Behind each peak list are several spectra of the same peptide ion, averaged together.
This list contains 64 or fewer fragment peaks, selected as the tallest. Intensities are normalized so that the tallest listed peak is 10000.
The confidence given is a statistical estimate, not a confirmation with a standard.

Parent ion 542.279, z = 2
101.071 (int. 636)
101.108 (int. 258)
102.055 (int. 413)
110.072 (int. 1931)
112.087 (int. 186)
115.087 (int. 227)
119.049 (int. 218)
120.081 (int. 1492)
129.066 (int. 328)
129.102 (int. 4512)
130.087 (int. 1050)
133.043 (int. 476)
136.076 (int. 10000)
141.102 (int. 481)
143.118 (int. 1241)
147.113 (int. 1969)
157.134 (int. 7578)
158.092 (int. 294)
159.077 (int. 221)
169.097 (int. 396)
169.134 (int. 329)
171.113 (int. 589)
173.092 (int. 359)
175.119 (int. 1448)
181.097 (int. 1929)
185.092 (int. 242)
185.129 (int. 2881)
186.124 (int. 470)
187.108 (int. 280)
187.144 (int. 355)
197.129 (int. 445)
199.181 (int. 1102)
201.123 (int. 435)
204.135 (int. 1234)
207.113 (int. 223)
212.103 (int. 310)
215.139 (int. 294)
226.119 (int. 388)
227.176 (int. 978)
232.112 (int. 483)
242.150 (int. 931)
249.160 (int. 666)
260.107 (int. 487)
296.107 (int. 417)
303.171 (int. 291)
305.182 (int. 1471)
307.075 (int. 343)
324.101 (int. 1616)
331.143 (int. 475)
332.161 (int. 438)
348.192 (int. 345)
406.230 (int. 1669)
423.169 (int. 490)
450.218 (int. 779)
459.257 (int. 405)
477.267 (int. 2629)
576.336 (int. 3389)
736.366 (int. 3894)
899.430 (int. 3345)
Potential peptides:
- ALYC[Carbamidomethyl]VATTGK - 0.99
Formula: C47H78N12O15S
Explained intensity: 76%
Protein match: dTDP-glucose 4,6-dehydratase 2 (rffG, P27830)
Taxon: Escherichia coli
Order taken from the database: A1-L2
Peak identities: immonium Y = 136.076, a2 = 157.134, y1-18 = 129.102, y7 = 736.366, y6 = 576.336, y8 = 899.430, b2 = 185.129, y5 = 477.267, y1 = 147.113, y4 = 406.230, YC[Carbamidomethyl] internal = 324.101, y3 = 305.182, VA-28 internal = 143.118, y2 = 204.135, y1-17 = 130.087, y8(2+) = 450.218, VA internal = 171.113, YC[Carbamidomethyl]V internal = 423.169, C[Carbamidomethyl]V internal = 260.107, C[Carbamidomethyl]V-28 internal = 232.112, immonium C(cam) = 133.043, C[Carbamidomethyl]VA internal = 331.143, y2-18 = 186.124, YC[Carbamidomethyl]-28 internal = 296.107, y5-18 = 459.257, AT internal = 173.092, b3 = 348.192, y2-17 = 187.108, immonium K = 101.108, TG internal = 159.077

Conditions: The sample was obtained from Escherichia coli. How were the ions fragmented? By HCD.